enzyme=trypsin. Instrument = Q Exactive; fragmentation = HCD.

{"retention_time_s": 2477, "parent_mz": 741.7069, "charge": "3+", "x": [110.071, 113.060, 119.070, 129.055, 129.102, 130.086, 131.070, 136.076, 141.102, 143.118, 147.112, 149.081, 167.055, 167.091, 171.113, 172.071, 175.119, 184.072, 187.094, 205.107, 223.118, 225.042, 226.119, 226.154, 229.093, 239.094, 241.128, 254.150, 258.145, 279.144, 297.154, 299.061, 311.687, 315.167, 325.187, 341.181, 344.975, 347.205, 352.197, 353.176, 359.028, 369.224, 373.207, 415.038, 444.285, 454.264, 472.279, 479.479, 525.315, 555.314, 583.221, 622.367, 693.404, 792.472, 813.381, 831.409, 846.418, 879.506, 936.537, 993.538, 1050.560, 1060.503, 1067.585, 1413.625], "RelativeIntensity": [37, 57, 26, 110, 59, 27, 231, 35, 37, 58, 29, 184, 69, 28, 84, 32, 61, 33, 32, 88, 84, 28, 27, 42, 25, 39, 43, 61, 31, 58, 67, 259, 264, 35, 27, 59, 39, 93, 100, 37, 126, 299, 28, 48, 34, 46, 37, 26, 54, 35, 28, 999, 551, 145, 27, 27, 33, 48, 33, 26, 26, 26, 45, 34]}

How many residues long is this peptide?
25 residues long.

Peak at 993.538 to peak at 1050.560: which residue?
A difference of 57.022 is observed; it matches glycine (G), residue mass 57.021.

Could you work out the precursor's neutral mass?
Take the m/z, subtract 1.00728, multiply what remains by 3, and you get 2222.099 Da.

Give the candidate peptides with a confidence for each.
VASTLTEEGGGGGGGGGSVAPK[Formyl]PPR
Certainty: 90%

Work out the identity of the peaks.
a2 143.12
b2 171.11
internal GGG 172.07
y1 175.12
internal PK[Formyl]-CO 226.15
internal GGGG 229.09
internal PK[Formyl] 254.15
b3 258.15
y5++ 311.69
internal GSVA 315.17
internal APK[Formyl] 325.19
b4-H2O 341.18
y6++ 347.21
y3-NH3 352.20
y3 369.22
internal ASTL 373.21
b5-H2O 454.26
b5 472.28
y4 525.32
b6-H2O 555.31
y5 622.37
y6 693.40
y7 792.47
b8 831.41
y8 879.51
y10 993.54
y11 1050.56
b18-H2O 1413.63